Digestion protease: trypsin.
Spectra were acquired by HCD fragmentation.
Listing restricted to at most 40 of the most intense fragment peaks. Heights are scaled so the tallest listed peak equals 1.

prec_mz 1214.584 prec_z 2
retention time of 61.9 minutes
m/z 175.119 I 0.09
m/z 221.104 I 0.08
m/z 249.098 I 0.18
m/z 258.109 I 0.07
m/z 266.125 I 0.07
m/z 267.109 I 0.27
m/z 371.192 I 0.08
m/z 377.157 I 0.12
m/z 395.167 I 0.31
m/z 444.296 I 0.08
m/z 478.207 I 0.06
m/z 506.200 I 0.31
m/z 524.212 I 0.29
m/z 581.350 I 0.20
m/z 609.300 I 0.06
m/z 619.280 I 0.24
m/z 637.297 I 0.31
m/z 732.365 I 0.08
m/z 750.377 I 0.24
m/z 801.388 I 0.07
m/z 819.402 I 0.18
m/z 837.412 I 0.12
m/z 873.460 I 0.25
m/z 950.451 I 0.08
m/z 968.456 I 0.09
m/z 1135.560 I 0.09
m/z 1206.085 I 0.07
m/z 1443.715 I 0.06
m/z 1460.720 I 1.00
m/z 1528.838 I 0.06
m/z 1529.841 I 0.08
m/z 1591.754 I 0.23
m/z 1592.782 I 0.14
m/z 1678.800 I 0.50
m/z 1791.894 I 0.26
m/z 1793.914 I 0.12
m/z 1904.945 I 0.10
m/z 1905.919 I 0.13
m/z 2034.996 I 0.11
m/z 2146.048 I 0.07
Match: EHQELLSMPVEFDYEHGLVR, 99%
Molecular formula: C108H162N28O34S
Calculated mass: 2427.1529 Da
Share of listed intensity explained: 87%
Cleavages seen: 12 of 19
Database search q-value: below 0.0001
Stretches of unproven order: E1-H2, P9-E11, F12-D13, Y14-E15, G17-V19
Marked peaks:
175.119	y1
249.098	b2-18
258.109	internal QE
266.125	internal HQ
267.109	b2
371.192	internal QEL
377.157	b3-18
395.167	b3
444.296	y4
506.200	b4-18
524.212	b4
581.350	y5
609.300	a5
619.280	b5-18
637.297	b5
732.365	b6-18
750.377	b6
819.402	b7-18
837.412	b7
873.460	y7
950.451	b8-18
968.456	b8
1135.560	y9
1206.085	p-17(2+)
1443.715	y12-17
1460.720	y12
1591.754	y13
1678.800	y14
1791.894	y15
1904.945	y16